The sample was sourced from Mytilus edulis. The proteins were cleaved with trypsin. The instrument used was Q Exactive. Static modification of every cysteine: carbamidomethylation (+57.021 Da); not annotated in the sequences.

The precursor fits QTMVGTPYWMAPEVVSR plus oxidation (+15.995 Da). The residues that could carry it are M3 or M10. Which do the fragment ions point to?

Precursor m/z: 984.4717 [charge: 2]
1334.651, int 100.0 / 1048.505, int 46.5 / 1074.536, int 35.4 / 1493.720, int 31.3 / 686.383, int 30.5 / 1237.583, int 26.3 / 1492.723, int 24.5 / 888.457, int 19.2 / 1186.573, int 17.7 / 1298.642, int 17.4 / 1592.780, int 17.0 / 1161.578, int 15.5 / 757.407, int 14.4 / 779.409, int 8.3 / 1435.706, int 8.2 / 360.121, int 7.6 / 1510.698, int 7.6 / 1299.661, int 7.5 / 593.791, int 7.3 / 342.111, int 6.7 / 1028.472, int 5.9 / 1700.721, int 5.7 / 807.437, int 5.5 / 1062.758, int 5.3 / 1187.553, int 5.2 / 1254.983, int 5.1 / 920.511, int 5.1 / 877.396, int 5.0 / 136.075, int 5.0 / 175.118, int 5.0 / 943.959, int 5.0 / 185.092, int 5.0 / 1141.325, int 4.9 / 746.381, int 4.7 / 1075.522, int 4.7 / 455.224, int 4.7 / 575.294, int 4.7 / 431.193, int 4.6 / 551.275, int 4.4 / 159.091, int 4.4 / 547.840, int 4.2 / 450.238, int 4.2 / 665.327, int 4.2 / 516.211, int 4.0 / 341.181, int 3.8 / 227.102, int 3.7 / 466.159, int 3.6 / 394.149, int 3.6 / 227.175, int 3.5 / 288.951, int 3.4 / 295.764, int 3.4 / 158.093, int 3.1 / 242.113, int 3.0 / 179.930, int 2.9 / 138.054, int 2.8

M3 is the modified position, so the peptide reads QTM(+15.99)VGTPYWMAPEVVSR. When tested against y9 at 1074.536, y10 at 1237.583 and y11 at 1334.651, the placement at M3 holds and the placement at M10 does not.

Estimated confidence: very strong
Fragment assignments: 136.075: imm(Y), 158.093: y1-NH3, 159.091: imm(W), 175.118: y1, 227.102: internal PE, 360.121: b3-NH3, 516.211: b5-NH3, 686.383: y6, 757.407: y7, 888.457: y8, 1074.536: y9, 1237.583: y10, 1334.651: y11, 1435.706: y12, 1492.723: y13, 1493.720: y13 iso1